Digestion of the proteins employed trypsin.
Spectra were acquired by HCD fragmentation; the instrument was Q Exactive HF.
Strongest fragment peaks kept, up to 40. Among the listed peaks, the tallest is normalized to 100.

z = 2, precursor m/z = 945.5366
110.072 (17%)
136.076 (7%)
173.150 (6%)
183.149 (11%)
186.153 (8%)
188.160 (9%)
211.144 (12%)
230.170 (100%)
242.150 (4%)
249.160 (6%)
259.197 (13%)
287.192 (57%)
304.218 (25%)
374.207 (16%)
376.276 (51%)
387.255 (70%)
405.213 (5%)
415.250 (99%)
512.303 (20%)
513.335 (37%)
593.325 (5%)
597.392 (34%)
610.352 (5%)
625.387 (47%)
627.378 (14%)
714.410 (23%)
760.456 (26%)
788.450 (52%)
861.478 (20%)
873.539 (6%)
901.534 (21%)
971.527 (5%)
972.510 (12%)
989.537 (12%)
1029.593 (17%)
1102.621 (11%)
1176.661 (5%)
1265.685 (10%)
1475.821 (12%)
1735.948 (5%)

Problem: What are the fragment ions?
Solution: 230.170 intact tag, 415.250 b2, 387.255 a2, 287.192 b1, 788.450 b5, 376.276 y1, 625.387 b4, 513.335 y2, 597.392 a4, 760.456 a5, 714.410 y4, 901.534 b6, 861.478 y5, 512.303 b3, 110.072 Imm-H, 1029.593 b7, 374.207 int. PIY, 627.378 y3, 259.197 a1, 211.144 int. PI, 972.510 y6-NH3, 989.537 y6, 1475.821 y10, 183.149 int. PI-CO, 1102.621 y7, 1265.685 y8, 136.076 Imm-Y, 873.539 a6, 610.352 y3-NH3, 1176.661 b8, 405.213 int. YIQ, 971.527 y6-H2O, 242.150 int. IQ

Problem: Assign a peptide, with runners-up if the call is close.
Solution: [TMT6plex]-GQPIYIQFSNHK[TMT6plex], probability 99%

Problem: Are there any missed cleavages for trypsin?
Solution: None.

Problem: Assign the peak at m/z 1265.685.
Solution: m/z 1265.685 is assigned as y8, that is, the last 8 residues (YIQFSNHK), charge 1+.